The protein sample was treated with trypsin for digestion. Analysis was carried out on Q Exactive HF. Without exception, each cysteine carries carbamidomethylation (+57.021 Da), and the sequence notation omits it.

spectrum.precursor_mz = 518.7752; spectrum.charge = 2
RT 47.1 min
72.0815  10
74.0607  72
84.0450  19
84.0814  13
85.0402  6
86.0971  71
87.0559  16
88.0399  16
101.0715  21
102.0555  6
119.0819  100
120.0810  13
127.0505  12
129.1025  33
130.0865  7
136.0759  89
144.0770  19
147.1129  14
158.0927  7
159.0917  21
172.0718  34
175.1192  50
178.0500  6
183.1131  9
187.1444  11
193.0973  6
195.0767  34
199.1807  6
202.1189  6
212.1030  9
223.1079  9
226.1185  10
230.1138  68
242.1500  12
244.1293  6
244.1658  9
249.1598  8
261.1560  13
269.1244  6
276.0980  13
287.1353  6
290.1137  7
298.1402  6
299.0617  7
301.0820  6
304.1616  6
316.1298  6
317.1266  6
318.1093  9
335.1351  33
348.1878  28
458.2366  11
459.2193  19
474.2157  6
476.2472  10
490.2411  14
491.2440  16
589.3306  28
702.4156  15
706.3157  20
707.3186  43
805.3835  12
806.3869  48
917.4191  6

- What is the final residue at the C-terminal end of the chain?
  K (lysine).

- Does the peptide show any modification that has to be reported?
  No reportable modification.

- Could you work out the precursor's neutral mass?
  The neutral mass is 1035.536 Da, from (m/z − 1.00728) × 2.

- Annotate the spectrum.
  imm Q-NH3 (84.0450) | imm K-NH3 (84.0814) | imm L/I (86.0971) | a1 (87.0559) | imm Q (101.0715) | y1-H2O (129.1025) | y1-NH3 (130.0865) | imm Y (136.0759) | a2 (144.0770) | y1 (147.1129) | b2 (172.0718) | y4-NH3^2 (230.1138) | y2-NH3 (244.1293) | y2 (261.1560) | b3-H2O (317.1266) | b3-NH3 (318.1093) | b3 (335.1351) | y3 (348.1878) | y4-H2O (458.2366) | y4-NH3 (459.2193) | y4 (476.2472) | y5 (589.3306) | y6 (702.4156)

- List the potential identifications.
  NGYILQSNK [99%]